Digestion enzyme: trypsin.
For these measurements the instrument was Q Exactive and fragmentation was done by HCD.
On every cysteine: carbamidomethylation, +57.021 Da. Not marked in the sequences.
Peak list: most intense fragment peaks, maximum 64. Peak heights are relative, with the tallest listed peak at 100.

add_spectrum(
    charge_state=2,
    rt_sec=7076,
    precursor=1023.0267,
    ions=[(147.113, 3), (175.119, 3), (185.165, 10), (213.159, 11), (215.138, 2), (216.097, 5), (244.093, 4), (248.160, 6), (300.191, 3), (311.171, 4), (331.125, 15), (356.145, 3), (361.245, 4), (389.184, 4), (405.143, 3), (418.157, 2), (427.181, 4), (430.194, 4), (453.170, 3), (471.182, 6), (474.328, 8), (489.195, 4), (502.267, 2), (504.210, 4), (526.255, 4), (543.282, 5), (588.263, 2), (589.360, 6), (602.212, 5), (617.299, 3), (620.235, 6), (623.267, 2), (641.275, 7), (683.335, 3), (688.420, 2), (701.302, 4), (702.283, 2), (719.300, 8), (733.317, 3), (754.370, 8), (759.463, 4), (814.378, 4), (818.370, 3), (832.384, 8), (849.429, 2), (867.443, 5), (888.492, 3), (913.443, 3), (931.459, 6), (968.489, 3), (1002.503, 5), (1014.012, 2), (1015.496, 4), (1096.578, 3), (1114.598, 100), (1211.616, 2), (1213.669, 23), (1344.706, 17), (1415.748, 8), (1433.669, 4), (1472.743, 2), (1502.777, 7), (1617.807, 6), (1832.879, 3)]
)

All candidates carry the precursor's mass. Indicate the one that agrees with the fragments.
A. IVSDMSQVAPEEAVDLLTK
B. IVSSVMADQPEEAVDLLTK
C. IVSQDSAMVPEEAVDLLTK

Chosen: C (IVSQDSAMVPEEAVDLLTK). b and y ions matched in the spectrum: 13 for A, 13 for B and 20 for C.

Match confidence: 0.99
Matched peaks: {"147.113": "y1", "248.160": "y2", "361.245": "y3", "474.328": "y4", "589.360": "y5", "688.420": "y6", "759.463": "y7", "888.492": "y8", "1114.598": "y10", "1213.669": "y11", "1344.706": "y12", "1415.748": "y13", "1502.777": "y14", "1617.807": "y15", "1832.879": "y17", "213.159": "b2", "300.191": "b3", "543.282": "b5", "832.384": "b8", "931.459": "b9", "1096.578": "y10-H2O", "526.255": "b5-NH3", "683.335": "b7-H2O", "814.378": "b8-H2O", "913.443": "b9-H2O", "185.165": "a2", "1014.012": "prec-H2O++", "215.138": "internal LT", "216.097": "internal SQ", "244.093": "internal QD", "331.125": "internal SQD", "356.145": "internal PEE", "389.184": "internal SAMV", "405.143": "internal DSAM", "418.157": "internal SQDS", "427.181": "internal PEEA", "430.194": "internal VSQD", "641.275": "internal PEEAVD"}